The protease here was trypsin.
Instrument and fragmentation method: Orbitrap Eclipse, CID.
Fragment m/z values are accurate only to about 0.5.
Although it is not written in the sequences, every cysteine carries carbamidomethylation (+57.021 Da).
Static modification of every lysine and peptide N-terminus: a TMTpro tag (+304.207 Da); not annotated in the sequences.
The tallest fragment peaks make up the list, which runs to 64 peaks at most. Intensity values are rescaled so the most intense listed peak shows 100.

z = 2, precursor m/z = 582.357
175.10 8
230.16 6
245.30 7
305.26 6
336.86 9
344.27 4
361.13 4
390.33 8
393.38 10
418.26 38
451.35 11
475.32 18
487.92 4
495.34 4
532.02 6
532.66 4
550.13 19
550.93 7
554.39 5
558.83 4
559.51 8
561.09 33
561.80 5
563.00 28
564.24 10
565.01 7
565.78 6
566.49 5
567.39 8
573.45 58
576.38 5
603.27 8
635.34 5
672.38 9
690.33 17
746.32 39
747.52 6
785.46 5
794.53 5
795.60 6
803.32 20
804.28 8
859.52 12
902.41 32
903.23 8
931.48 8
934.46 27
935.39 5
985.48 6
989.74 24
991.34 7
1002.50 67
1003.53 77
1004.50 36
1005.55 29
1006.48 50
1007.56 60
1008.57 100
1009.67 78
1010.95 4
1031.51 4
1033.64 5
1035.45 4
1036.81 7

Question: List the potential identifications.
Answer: LGQSLVSR (near certain, 99%)

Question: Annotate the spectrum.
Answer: 175.10 y1+; 361.13 y3+; 390.33 a1+; 418.26 b1+; 475.32 b2+; 561.09 y5+; 573.45 parent-H2O++; 603.27 b3+; 672.38 b4-H2O+ or y6-NH3+; 690.33 b4+; 746.32 y7+; 785.46 b5-H2O+; 803.32 b5+; 804.28 b5+ isotope; 902.41 b6+; 903.23 b6+ isotope; 989.74 b7+